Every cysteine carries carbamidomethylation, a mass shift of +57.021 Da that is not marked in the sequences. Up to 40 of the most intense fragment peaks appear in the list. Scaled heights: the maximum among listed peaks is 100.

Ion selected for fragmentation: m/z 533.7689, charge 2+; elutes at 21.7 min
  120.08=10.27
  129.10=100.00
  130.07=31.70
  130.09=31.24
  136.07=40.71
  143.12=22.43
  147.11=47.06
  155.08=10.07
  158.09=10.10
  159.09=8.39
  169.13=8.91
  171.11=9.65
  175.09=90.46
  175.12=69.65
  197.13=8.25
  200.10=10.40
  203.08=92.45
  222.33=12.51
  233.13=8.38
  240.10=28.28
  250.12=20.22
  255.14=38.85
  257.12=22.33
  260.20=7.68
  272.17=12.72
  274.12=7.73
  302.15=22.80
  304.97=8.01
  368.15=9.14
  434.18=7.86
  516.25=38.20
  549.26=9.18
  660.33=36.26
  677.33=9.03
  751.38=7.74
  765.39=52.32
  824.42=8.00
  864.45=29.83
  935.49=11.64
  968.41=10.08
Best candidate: MAVAQQQYK (very high)
Mods: none | Chemical formula: C46H75N13O14S | Theoretical neutral mass: 1065.5277 Da | Precursor mass error: -4.2 ppm | Bonds covered: 4 of 8 | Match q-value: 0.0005 | Protein match: Abnormal spindle-like microcephaly-associated protein homolog (Aspm, Q8CJ27) | Position in protein: 1878-1886 | Species: Mus musculus | Order taken from the database: A4-Y8
Peak identities:
* 129.10 = y1-H2O
* 130.09 = y1-NH3
* 136.07 = Y immonium
* 143.12 = internal AV-CO
* 147.11 = y1
* 171.11 = internal AV
* 175.09 = a2
* 200.10 = internal AQ
* 203.08 = b2
* 257.12 = internal QQ
* 302.15 = b3
* 549.26 = y4-NH3
* 765.39 = y6
* 864.45 = y7
* 935.49 = y8

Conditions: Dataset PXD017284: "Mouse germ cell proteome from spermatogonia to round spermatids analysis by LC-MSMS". Sample from Mus musculus. Experimental condition: material: male germ cells; fraction: fraction 2. Protein cleavage by trypsin. Fragmentation was carried out by HCD, with Q Exactive HF as the instrument.